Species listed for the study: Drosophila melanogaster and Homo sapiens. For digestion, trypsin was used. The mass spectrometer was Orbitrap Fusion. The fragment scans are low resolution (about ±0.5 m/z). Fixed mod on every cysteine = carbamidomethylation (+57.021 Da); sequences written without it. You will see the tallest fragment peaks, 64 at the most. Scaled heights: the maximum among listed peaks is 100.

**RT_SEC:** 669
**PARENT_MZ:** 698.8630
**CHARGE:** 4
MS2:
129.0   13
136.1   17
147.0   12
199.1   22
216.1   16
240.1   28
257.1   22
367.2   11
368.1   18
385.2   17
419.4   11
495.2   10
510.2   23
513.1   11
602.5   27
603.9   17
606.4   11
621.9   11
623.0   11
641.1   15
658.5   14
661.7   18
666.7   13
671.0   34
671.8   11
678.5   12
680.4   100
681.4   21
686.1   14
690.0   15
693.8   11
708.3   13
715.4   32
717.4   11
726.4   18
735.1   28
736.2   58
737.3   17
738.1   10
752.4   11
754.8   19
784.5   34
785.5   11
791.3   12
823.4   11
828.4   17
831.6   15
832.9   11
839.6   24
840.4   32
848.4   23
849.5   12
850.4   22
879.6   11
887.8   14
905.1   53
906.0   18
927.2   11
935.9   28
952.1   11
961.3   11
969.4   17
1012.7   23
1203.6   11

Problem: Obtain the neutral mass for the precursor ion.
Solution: M = (m/z − 1.00728) × 4 = 2791.423 Da.

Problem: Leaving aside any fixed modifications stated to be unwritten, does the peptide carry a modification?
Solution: No, none.

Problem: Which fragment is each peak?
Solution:
147.0 y1 +K
850.4 y7
1203.6 y10 +PQQ
602.5 y10++
671.0 y11++ +H
735.1 y12++ +Q
784.5 y13++ +V
848.4 y14++ +Q
905.1 y15++ +L
603.9 y15+++
969.4 y16++ +Q
1012.7 y17++ +S
385.2 b3 +QQQ
513.1 b4 +Q
641.1 b5 +Q
240.1 b2-NH3
367.2 b3-H2O
368.1 b3-NH3
495.2 b4-H2O
752.4 b6-NH3
840.4 b21+++ or y21-H2O+++

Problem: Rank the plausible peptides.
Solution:
  QQQQQQSQLQVQHPQQPQRPPQK, almost certain, 99%

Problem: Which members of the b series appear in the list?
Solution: b3, b4 and b5.

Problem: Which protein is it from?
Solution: Nuclear receptor coactivator 6, isoform F (Ncoa6, A8DYV5, Drosophila melanogaster), residues 889 to 911.

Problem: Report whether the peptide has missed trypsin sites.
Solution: Missed sites: 0.